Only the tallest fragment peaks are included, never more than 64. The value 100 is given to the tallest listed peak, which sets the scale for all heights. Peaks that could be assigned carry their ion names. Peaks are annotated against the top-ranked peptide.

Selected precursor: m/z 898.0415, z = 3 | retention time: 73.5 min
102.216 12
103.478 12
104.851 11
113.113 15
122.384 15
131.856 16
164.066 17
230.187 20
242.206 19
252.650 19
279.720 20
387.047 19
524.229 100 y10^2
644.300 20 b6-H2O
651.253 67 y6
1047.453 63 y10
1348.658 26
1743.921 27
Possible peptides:
1) SC(+57.02)LSTISGTSSC(+57.02)C(+57.02)PFPEAVSC(+57.02)GDGR (confidence 60%)

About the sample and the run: The sample analysed here came from Equus caballus. The sample: material: pregnant mare serum gonadotropin product; product: company C. Digestion: trypsin. Instrument of acquisition: Q Exactive.